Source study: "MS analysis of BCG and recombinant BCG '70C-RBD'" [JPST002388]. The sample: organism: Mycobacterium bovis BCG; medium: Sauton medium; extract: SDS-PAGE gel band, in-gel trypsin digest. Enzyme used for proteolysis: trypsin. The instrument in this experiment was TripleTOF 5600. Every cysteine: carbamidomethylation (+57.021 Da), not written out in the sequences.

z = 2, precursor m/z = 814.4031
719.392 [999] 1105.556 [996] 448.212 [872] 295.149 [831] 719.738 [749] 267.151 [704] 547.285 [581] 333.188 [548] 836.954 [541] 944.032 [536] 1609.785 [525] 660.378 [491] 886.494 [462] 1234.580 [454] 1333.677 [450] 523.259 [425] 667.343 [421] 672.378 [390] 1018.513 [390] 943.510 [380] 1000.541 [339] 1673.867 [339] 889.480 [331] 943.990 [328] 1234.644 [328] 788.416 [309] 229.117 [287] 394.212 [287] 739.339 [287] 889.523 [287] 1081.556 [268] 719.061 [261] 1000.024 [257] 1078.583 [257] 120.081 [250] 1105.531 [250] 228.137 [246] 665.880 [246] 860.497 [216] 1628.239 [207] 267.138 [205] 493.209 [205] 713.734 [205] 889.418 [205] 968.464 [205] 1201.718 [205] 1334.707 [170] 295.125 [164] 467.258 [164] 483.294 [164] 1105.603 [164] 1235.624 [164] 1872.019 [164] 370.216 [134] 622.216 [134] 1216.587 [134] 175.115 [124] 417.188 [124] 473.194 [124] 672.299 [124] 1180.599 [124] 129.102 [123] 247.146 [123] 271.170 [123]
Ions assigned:
ion	m/z
y3 +GTR	333.188
y4 +D	448.212
y5 +V	547.285
y6 +L	660.378
y7 +Q	788.416
y8 +T	889.480
y9 +E	1018.513
y10 +S	1105.556
y11 +E	1234.580
y12 +V	1333.677
y12 2+	667.343
b2 +FF	295.149
b3 +V	394.212
b4 +E	523.259
b6 +SE	739.339
b10	1180.599
y11-H2O	1216.587
a2	267.151
internal FV	247.146
F immonium	120.081
Ranking:
1. FFVESETQLVDGTR (99%)
PTMs: none; Formula: C72H110N18O25; Monoisotopic mass: 1626.7890 Da; Precursor mass error: +1.7 ppm; Share of listed intensity explained: 43%; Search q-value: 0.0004; Measured neutral mass: 1626.792 Da